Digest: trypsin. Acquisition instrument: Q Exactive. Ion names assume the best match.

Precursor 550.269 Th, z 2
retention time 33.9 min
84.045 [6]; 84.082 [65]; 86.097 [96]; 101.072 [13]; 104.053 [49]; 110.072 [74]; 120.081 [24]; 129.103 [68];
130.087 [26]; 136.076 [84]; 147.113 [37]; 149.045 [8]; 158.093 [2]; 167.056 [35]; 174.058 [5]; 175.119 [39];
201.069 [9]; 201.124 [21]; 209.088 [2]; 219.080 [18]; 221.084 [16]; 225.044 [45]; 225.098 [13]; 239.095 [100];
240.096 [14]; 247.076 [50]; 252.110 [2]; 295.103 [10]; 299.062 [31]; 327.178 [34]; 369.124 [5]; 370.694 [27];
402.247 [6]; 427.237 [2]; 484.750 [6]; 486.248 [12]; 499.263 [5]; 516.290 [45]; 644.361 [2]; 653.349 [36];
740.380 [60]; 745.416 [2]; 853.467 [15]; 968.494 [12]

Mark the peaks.
175.119 y1 +R | 402.247 y3 +NL | 516.290 y4 +N | 653.349 y5 +H | 327.178 y5(2+) | 740.380 y6 +S | 370.694 y6(2+) | 853.467 y7 +L | 427.237 y7(2+) | 968.494 y8 +D | 484.750 y8(2+) | 247.076 b2 +MD | 158.093 y1-NH3 | 499.263 y4-NH3 | 219.080 a2 | 201.124 LS internal | 225.098 SH internal | 252.110 HN internal | 86.097 imm(L/I) | 104.053 imm(M) | 110.072 imm(H)

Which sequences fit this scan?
{"MDLSHNNLR": "99%"}

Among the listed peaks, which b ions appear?
b2.

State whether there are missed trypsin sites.
Missed cleavages: none.

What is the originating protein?
Protein kinase domain-containing protein (C24_LOCUS25209, A0A5S9YDP3), residues 542 to 550; number of other genes with the same peptide: 4.